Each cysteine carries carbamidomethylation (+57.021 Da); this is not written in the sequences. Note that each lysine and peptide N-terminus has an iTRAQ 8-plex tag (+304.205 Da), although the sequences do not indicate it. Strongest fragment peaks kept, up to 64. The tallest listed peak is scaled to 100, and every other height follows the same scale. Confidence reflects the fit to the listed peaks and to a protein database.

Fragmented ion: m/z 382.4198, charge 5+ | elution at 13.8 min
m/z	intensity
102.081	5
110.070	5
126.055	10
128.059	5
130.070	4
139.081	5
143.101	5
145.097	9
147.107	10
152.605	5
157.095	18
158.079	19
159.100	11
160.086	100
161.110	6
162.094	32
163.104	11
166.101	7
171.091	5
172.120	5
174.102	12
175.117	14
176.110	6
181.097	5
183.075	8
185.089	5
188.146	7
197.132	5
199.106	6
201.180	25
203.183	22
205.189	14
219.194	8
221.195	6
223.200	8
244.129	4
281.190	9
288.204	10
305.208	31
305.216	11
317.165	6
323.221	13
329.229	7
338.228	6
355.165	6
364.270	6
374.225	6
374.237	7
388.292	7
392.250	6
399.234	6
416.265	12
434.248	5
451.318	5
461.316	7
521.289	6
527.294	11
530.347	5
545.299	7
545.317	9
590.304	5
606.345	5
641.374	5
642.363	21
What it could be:
#1 SESPKEPEQLR - 0.99
Modifications: only the fixed ones
Monoisotopic mass: 1907.0574 Da
Error: +2.7 ppm
Cleavages seen: 8 of 10
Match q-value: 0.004
Protein match: Heterogeneous nuclear ribonucleoprotein A1 (Hnrnpa1, P49312)
Protein positions: 4-14
Organism: Mus musculus
Assigned peaks: 175.117 y1+, 288.204 y2+, 305.216 cleaved tag, 392.250 b1+, 399.234 y3-NH3+, 416.265 y3+, 434.248 y8+++, 521.289 b2+, 527.294 y4-H2O+, 545.299 y4+, 590.304 b3-H2O+, 642.363 y5+

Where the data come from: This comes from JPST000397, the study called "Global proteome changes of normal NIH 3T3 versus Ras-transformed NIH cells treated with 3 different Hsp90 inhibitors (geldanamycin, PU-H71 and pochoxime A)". organism=Mus musculus. Cell pellets after 24 h inhibitor or DMSO treatment; tryptic digestion, iTRAQ 8-plex labelling, peptide fractionation, LC-MS/MS on TripleTOF 5600, quantification with ProteinPilot. Conditions of this sample: material: cultured fibroblast cells; time: 24 h treatment; medium: DMEM with 10% fetal bovine serum; mixed in run: normal NIH-3T3 and Ras-transformed NIH-3T3 cells treated with vehicle (DMSO), geldanamycin, PU-H71 or pochoxime A. Protease: trypsin. Analysis was carried out on TripleTOF 5600.